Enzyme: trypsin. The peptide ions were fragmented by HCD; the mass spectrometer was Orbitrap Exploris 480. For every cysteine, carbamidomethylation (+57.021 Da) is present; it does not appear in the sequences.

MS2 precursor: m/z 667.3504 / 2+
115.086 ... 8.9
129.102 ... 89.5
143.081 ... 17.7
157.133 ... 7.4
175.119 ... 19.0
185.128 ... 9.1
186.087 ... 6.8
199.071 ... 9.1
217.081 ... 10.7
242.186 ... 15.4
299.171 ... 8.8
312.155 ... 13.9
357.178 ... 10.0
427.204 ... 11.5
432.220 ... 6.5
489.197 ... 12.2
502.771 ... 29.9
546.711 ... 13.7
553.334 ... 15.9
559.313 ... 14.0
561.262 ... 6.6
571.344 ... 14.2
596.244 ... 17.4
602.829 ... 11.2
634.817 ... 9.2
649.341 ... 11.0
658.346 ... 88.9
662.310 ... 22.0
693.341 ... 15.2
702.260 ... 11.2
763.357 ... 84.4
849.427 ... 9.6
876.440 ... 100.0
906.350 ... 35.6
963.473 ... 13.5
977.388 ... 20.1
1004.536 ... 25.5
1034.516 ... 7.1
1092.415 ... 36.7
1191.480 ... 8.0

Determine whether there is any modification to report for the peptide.
No, nothing to report.

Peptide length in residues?
It contains 11 residues.

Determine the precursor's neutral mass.
Computed: 1332.686 Da. Method: (m/z − 1.00728) × 2.

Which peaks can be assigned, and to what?
y1 = 175.119, y3 = 432.220, y4 = 561.262, y5 = 662.310, y6 = 763.357, y7 = 876.440, y8 = 1004.536, y8 2+ = 502.771, y9 2+ = 559.313, y10 2+ = 602.829, b2 = 217.081, b5 = 571.344, b2-H2O = 199.071, b3-H2O = 312.155, b5-H2O = 553.334, precursor-H2O 2+ = 658.346, int LK = 242.186

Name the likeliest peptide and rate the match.
ESLKLTTEQER [99%]
Probably mixed in: AAVDAGFCDHDR (2+, m/z 667.28): b2 = 143.081, b4 = 357.178, y3 = 427.204, y5 = 702.260, y7 = 906.350, y8 = 977.388, y9 = 1092.415, y10 = 1191.480